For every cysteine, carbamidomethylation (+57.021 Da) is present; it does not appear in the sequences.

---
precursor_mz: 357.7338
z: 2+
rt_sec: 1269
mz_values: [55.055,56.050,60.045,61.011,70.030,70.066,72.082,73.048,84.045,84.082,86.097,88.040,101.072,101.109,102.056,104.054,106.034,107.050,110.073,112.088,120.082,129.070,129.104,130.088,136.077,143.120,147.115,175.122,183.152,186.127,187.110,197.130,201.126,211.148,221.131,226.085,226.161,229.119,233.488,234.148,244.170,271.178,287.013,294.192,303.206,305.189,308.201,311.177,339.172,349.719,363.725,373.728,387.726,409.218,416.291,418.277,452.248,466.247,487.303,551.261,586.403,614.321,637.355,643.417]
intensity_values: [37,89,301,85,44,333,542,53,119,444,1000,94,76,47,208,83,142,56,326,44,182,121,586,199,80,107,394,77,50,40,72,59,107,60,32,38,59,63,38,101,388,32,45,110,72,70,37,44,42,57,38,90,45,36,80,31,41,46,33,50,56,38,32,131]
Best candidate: AGGIIGVK
Confidence in the match: 85%
Modified residues: none | Chemical formula: C32H59N9O9 | Explained intensity: 46% | Backbone bonds with an ion: 5 of 7 | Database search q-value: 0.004 | Species: Homo sapiens | Observed mass: 713.453 Da | Specificity: one end was not made by the enzyme | Order taken from the database: G3-I4, G6-V7
Interpreted peaks: imm. L/I = 86.097, y1-H2O = 129.104, imm. V = 72.082, imm. K-NH3 = 84.082, y1 = 147.115, y1-NH3 = 130.088, y7 = 643.417, b2 = 129.070, y4 = 416.291, a2 = 101.072, y3 = 303.206, y6 = 586.403, imm. K = 101.109

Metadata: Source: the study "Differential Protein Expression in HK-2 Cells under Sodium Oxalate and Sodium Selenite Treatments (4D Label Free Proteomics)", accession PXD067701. The sample under study is from Homo sapiens. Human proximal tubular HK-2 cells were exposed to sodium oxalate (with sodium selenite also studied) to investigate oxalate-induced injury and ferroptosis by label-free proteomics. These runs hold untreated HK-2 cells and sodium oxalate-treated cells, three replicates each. The sample: strain: HK-2; material: cells. Protease for the digest: trypsin. Instrument = Q Exactive; fragmentation = HCD.